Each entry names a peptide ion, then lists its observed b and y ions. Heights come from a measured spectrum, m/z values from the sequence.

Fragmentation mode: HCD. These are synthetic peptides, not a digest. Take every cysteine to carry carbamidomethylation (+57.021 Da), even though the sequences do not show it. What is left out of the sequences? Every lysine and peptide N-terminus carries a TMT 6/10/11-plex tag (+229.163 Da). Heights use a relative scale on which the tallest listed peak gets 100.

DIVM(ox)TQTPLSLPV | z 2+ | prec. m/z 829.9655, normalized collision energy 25
{215.139, 100} y2; {328.223, 6} y3; {625.392, 6} y6
{704.385, 6} b4; {805.433, 4} b5; {933.491, 17} b6
{1034.539, 63} b7; {1244.676, 5} b9; {1331.708, 8} b10
{1444.792, 28} b11

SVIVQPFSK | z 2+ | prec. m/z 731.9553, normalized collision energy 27
{317.202, 16} b1; {376.276, 11} y1; {416.271, 35} b2
{463.308, 11} y2; {529.355, 47} b3; {610.376, 4} y3
{628.423, 48} b4; {707.429, 100} y4; {756.482, 75} b5
{835.488, 28} y5; {934.556, 25} y6; {1000.603, 3} b7
{1047.640, 12} y7; {1087.635, 2} b8; {1146.708, 5} y8

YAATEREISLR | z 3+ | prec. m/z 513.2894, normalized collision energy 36
{175.119, 100} y1; {288.203, 11} y2; {375.235, 18} y3
{387.235, 12} y6^2; {393.234, 9} b1; {461.253, 11} b6^2
{464.271, 14} b2; {488.319, 18} y4; {502.280, 8} y8^2
{525.775, 14} b7^2; {535.308, 26} b3; {573.317, 10} y10^2
{582.317, 11} b8^2; {617.362, 29} y5; {625.833, 43} b9^2
{636.355, 12} b4; {682.375, 29} b10^2; {765.398, 8} b5

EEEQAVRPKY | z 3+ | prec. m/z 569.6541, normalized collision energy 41
{182.081, 2} y1; {318.700, 3} y3^2; {359.213, 17} b1
{396.750, 3} y4^2; {446.284, 3} y5^2; {481.803, 4} y6^2
{488.255, 36} b2; {536.285, 12} b7^2; {539.339, 18} y2
{545.832, 16} y7^2; {610.353, 11} y8^2; {617.298, 56} b3
{636.392, 100} y3; {674.875, 17} y9^2; {745.357, 62} b4
{792.493, 3} y4; {816.394, 58} b5; {891.561, 3} y5
{915.462, 21} b6; {962.598, 4} y6; {1090.657, 4} y7
{1168.616, 2} b8; {1219.700, 3} y8; {1348.742, 3} y9

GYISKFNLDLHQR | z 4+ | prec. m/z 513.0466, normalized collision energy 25
{175.119, 17} y1; {220.622, 17} y3^2; {277.164, 67} y4^2
{440.236, 33} y3; {504.318, 67} b5^2; {553.320, 17} y4
{577.852, 33} b6^2; {634.874, 50} b7^2; {668.347, 33} y5
{748.929, 100} b9^2

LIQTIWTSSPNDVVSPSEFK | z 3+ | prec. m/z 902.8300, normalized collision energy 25
{376.276, 10} y1; {418.739, 30} y5^2; {456.338, 2} b2
{462.255, 25} y6^2; {523.344, 18} y2; {584.397, 5} b3
{652.387, 5} y3; {685.445, 8} b4; {724.385, 30} y11^2
{739.419, 8} y4; {767.901, 5} y12^2; {798.529, 58} b5
{836.472, 83} y5; {923.504, 100} y6; {954.981, 2} y15^2
{984.608, 32} b6; {1022.572, 55} y7; {1085.656, 27} b7
{1121.640, 5} y8; {1172.688, 15} b8; {1236.667, 2} y9
{1259.720, 38} b9; {1447.763, 15} y11; {1585.842, 2} b12
{1783.979, 2} b14

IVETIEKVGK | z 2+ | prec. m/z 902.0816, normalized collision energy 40
{343.254, 100} b1; {376.276, 45} y1; {433.297, 53} y2
{442.323, 46} b2; {509.837, 3} y5^2; {532.366, 32} y3
{566.379, 2} y6^2; {571.365, 53} b3; {616.903, 9} y7^2
{636.402, 15} b7^2; {672.413, 54} b4; {681.424, 3} y8^2
{685.937, 4} b8^2; {714.447, 6} b9^2; {730.958, 7} y9^2
{785.497, 21} b5; {889.624, 30} y4; {914.540, 32} b6
{1018.666, 27} y5; {1131.750, 18} y6; {1232.798, 20} y7
{1271.797, 27} b7; {1361.840, 17} y8; {1370.866, 8} b8
{1460.909, 22} y9